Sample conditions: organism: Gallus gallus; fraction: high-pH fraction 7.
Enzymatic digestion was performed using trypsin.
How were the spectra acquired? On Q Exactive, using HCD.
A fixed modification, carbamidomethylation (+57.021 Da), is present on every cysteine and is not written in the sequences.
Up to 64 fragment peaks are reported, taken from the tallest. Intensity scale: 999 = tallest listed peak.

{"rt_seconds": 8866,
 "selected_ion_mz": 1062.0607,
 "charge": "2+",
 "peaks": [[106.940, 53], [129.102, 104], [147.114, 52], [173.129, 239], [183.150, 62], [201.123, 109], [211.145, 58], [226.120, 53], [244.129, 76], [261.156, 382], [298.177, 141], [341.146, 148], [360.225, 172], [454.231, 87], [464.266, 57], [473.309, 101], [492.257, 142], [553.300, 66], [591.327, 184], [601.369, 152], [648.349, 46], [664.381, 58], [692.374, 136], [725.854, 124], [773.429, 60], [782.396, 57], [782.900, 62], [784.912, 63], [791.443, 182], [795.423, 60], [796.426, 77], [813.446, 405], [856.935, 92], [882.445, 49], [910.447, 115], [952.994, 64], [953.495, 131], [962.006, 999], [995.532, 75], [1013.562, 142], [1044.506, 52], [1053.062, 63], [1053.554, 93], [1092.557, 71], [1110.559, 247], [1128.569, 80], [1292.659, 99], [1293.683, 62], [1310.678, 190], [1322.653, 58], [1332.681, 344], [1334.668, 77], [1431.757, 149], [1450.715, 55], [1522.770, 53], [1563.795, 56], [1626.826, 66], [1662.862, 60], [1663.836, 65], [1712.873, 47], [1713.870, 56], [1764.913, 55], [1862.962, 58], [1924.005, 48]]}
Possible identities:
1. TVPLSGHVGFDSLPDQLVNK - 99%
Chemical formula: C95H151N25O30
Matched intensity: 82%
Backbone bonds with an ion: 14 of 19
Annotation: y1-H2O (129.102), y1 (147.114), a2 (173.129), int(PL-CO) (183.150), b2 (201.123), int(PL) (211.145), y2-NH3 (244.129), y2 (261.156), b3 (298.177), int(PDQ) (341.146), y3 (360.225), int(LPDQ) (454.231), y4 (473.309), int(PLSGH) (492.257), int(PDQLV) (553.300), int(PLSGHV) (591.327), y5 (601.369), a7 (664.381), b7 (692.374), b8-H2O (773.429), y14(2+) (784.912), b8 (791.443), y7-NH3 (796.426), y7 (813.446), y16(2+) (856.935), b17(2+) (882.445), y18-H2O(2+) (952.994), y18-NH3(2+) (953.495), y18(2+) (962.006), b10 (995.532), y9 (1013.562), prec-H2O(2+) (1053.062), prec-NH3(2+) (1053.554), b11-H2O (1092.557), b11 (1110.559), b13-H2O (1292.659), b13 (1310.678), y12 (1332.681), y13 (1431.757), b15 (1522.770), y16 (1712.873), y16 13C (1713.870), b18 (1862.962)